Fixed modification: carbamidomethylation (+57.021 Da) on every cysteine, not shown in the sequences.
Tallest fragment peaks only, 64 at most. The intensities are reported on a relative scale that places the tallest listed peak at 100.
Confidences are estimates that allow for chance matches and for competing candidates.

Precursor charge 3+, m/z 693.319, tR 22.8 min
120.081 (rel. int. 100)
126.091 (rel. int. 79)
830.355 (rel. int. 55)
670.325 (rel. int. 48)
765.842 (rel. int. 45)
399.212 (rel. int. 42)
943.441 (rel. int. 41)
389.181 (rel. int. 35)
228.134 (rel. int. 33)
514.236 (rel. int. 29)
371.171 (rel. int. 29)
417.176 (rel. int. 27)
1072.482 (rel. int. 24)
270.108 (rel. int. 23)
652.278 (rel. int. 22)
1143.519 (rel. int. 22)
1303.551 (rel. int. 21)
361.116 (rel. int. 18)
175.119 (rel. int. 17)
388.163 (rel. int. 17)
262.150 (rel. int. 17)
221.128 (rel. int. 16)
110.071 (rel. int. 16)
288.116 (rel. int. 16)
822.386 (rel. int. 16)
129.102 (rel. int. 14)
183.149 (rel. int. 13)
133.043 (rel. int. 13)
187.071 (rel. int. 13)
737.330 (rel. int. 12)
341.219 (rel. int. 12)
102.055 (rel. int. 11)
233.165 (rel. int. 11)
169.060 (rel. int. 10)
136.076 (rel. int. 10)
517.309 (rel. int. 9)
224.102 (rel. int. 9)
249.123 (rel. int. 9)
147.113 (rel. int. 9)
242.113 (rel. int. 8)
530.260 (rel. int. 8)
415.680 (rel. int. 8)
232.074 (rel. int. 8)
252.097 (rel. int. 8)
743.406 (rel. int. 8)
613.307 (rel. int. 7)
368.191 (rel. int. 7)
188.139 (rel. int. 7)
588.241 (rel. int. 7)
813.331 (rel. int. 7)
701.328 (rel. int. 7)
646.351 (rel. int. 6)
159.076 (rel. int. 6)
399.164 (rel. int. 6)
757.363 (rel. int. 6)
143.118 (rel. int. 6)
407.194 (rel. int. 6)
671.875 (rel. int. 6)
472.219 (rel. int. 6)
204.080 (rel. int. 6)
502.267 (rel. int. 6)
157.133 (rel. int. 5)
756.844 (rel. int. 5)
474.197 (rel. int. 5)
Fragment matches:
m/z 120.081: imm. F
m/z 126.091: imm. K(ac)-NH3
m/z 830.355: y7
m/z 670.325: y6
m/z 765.842: y13²⁺
m/z 399.212: y3
m/z 943.441: y8
m/z 228.134: GK(+42.01) internal
m/z 514.236: y4
m/z 417.176: b4-H2O
m/z 1072.482: y9
m/z 270.108: b3-H2O
m/z 652.278: y11²⁺
m/z 1143.519: y10
m/z 1303.551: y11
m/z 361.116: CAE internal
m/z 175.119: y1
m/z 388.163: GK(+42.01)C internal
m/z 262.150: y2
m/z 221.128: TF-CO internal
m/z 110.071: imm. H
m/z 288.116: b3
m/z 822.386: y14²⁺
m/z 133.043: imm. C(cam)
m/z 187.071: b2
m/z 737.330: y12²⁺
m/z 341.219: LGK(+42.01) internal
m/z 102.055: a1
m/z 169.060: b2-H2O
m/z 249.123: TF internal
m/z 530.260: b5-H2O
m/z 415.680: y7²⁺
m/z 232.074: CA internal
m/z 613.307: y5
m/z 813.331: y7-NH3
m/z 159.076: a2
m/z 143.118: imm. K(ac)
m/z 472.219: y8²⁺
m/z 204.080: CA-CO internal
m/z 756.844: y13-H2O²⁺
m/z 474.197: CAEL internal
Interpretation: EGTFLGK(+42.01)CAELCGVDHSR (near certain)
Modified residues: acetylation on K7 | Chemical formula: C86H136N26O30S2 | Share of listed intensity explained: 80% | Bonds covered: 16 of 17 | Measured neutral mass: 2076.935 Da | Order not fixed by the main ion series: E1-G2

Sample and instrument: Source organism: Streptomyces coelicolor. Sample conditions: strain: M145; material: mycelium cells; medium: TSB with 50 mM glucose; time: log phase, 2 days. Peptides were produced with trypsin as the protease. Setup: Q Exactive HF-X, HCD.